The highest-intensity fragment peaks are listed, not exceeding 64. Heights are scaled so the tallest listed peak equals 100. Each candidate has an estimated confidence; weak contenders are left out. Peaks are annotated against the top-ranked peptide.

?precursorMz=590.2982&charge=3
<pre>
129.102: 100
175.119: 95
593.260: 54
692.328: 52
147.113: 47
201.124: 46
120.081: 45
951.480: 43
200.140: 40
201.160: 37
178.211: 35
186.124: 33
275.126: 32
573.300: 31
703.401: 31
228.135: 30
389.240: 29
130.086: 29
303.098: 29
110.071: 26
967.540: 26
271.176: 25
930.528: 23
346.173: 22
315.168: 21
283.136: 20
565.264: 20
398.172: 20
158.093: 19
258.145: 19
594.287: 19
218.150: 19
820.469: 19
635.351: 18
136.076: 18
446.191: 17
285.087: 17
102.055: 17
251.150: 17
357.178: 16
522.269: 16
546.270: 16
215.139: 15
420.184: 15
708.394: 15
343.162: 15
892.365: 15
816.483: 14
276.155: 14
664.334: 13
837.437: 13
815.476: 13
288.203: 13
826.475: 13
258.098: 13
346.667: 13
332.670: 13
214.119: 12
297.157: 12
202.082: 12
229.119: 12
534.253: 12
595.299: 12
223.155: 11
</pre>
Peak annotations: y1 +K at 147.113, y2 +E at 276.155, y3 +L at 389.240, y6 +NSI at 703.401, y7 +L at 816.483, y8 +N at 930.528, b2 +HH at 275.126, b4 +NG at 446.191, b5 +F at 593.260, b6 +V at 692.328, b6^2+ at 346.667, b7^2+ +M[Oxidation] at 420.184, y1-H2O at 129.102, y1-NH3 at 130.086, y2-H2O at 258.145, a5 at 565.264, a6 at 664.334, int(LNS-H2O) at 297.157, int(LNS) at 315.168, imm E at 102.055, imm H at 110.071, imm F at 120.081
Match: HHNGFVM[Oxidation]NLNSILEK (confidence 99%)
Modifications: oxidation on M7 | Formula: C77H121N23O23S | Monoisotopic mass: 1767.8726 Da | Mass error: +0.1 ppm | Explained intensity: 41% | Observed mass: 1767.873 Da | Order taken from the database: N3-G4, N10-I12

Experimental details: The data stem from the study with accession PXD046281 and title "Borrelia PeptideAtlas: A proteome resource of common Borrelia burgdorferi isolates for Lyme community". Source species: Borreliella burgdorferi. Conditions of this sample: run type: fraction series; strain: B31-5A4; extract: total proteome, high pH reversed-phase fractionation; fraction: fraction 12.